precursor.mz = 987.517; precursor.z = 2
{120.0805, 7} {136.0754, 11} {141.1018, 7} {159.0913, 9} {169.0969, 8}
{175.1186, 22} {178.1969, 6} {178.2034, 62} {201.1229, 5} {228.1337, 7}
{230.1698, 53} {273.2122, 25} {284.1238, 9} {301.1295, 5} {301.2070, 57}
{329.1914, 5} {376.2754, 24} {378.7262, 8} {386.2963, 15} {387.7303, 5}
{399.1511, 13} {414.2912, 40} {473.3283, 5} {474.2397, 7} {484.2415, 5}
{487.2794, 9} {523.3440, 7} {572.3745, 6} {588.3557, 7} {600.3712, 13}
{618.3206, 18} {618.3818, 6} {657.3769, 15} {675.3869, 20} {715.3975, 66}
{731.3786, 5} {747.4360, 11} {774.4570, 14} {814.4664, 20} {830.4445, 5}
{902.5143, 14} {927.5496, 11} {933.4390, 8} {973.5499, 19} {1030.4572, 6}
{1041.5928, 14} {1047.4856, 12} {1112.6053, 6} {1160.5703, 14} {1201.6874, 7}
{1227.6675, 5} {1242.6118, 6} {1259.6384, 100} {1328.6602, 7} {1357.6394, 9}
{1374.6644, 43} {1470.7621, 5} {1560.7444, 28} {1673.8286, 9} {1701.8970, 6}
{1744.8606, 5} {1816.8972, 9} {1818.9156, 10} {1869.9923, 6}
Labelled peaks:
- y1, 175.1186
- y5, 618.3206
- y7, 933.4390
- y8, 1047.4856
- y9, 1160.5703
- y10, 1259.6384
- y11, 1374.6644
- y12, 1560.7444
- y13, 1673.8286
- b1, 301.2070
- b2, 414.2912
- b3, 600.3712
- b4, 715.3975
- b5, 814.4664
- b6, 927.5496
- b7, 1041.5928
- b8, 1227.6675
- b10, 1470.7621
- y8-17, 1030.4572
- y10-17, 1242.6118
- y11-17, 1357.6394
- a1, 273.2122
- a2, 386.2963
- a3, 572.3745
- VT internal, 201.1229
- IN internal, 228.1337
- NW internal, 301.1295
- Imm-W, 159.0913
- intact tag, 230.1698
Candidates, best first:
1) [TMT6plex]-AIWN[Deamidated]VINWENVTER - 0.99
Explained intensity: 63%
Bond coverage: 11 of 13
From protein: Superoxide dismutase [Mn], mitochondrial (Sod2, P09671)
Protein positions: 203-216
Species: Mus musculus
Stretches of unproven order: V11-E13

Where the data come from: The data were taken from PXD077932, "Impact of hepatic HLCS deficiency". The material is from Mus musculus. Experimental condition: run type: fraction series; material: liver; genotype: Hlcs floxed; time: 24 h fasted; tmt mix: eGFP-injected control and iCre-injected Hlcs liver knockout; fraction: 6. Enzyme used for proteolysis: trypsin. Instrument: Orbitrap Fusion Lumos (fragmentation by HCD).